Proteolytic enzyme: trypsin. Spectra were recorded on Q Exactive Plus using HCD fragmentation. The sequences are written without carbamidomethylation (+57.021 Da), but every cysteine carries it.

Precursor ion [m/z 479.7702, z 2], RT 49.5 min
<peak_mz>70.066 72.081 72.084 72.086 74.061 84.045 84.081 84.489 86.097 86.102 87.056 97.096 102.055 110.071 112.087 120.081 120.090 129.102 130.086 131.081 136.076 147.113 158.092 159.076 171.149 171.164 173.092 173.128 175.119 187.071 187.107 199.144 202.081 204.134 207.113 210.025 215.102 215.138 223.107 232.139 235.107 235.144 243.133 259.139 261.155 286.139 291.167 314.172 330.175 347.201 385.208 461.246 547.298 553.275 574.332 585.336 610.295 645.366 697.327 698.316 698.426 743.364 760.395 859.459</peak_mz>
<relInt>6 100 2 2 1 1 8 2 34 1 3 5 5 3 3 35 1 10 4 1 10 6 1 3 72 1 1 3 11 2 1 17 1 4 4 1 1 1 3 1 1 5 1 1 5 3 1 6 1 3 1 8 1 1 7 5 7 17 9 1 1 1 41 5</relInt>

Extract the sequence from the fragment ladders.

The uncharged mass of the precursor at m/z 479.7702 (2+) is 957.526 Da.

Stepping through the y ions from the C-terminus, beginning from water plus a proton (19.018):
y1 175.119: +156.101 = R
y3 347.201: +172.082 = a gap that fits A + T (order open)
y4 461.246: +114.045 = N
y5 574.332: +113.086 = L/I
y6 645.366: +71.034 = A
y7 760.395: +115.029 = D
y8 859.459: +99.064 = V
End of the y ladder to MH+: 99.07 = V

b series | from N-terminus | start H+ (1.007):
b2 199.144: +198.137 = tentatively V + V
b3 314.172: +115.028 = D
b4 385.208: +71.036 = A

Putting the steps together: VVDALN<172.082>R. This is not a full sequence. Leu and Ile weigh the same, so both are written L.

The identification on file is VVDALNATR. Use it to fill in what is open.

172.082 = AT (calculated 172.085)
Calculated mass 957.524 Da; observed 957.526 Da.

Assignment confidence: 0.99
Peaks accounted for:
72.081: V immonium
171.149: a2
760.395: y7
86.097: L/I immonium
199.144: b2
645.366: y6
175.119: y1
461.246: y4
574.332: y5
314.172: b3
859.459: y8
159.076: int. DA-CO
112.087: R-NH3 immonium
347.201: y3
87.056: N immonium
286.139: int. VDA
187.071: int. DA
385.208: b4
158.092: y1-NH3
215.102: int. VD
173.092: int. AT
259.139: y2-NH3
74.061: T immonium
187.107: int. VD-CO
743.364: y7-NH3
330.175: y3-NH3